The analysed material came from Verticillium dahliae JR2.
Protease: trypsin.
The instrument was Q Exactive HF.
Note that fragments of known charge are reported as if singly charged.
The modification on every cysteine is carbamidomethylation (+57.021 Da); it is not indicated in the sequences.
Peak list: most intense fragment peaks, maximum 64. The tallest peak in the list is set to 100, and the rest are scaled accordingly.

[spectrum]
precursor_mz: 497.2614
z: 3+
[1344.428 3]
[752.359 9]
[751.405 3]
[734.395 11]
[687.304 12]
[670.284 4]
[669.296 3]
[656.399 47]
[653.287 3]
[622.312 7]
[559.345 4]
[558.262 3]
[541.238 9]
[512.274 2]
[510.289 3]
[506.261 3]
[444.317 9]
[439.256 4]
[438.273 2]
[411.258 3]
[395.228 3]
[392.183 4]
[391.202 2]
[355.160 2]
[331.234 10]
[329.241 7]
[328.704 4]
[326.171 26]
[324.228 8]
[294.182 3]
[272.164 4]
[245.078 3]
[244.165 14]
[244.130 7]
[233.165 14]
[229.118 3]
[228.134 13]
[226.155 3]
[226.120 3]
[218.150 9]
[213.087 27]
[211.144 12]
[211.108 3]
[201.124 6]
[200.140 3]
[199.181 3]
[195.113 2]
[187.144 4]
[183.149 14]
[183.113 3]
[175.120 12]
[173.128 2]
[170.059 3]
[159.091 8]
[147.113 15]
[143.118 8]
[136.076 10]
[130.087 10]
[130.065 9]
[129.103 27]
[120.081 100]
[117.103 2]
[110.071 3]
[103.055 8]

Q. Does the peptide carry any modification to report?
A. Nope.

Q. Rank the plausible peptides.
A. KDWQEFPDILAK [almost certain]

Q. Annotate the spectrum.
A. immonium F 120.081; y6 656.399; internal PD 213.087; y1-H2O 129.103; internal PDI 326.171; y1 147.113; b5 687.304; y3 331.234; y1-NH3 130.087; y4 444.317; b4-NH3 541.238; y2 218.150; immonium W 159.091; b2 244.130; y2-NH3 201.124; internal PDIL 439.256; y6²⁺ 328.704; y5 559.345; b5-NH3 670.284; internal PDILA 510.289; y2-H2O 200.140; b5-H2O 669.296; b4 558.262; internal DI 229.118; b2-H2O 226.120

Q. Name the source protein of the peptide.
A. HAD-superfamily hydrolase (BJF96_g6066, A0A2J8D7C1), residues 228 to 239.

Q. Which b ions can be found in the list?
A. b2, b4 and b5.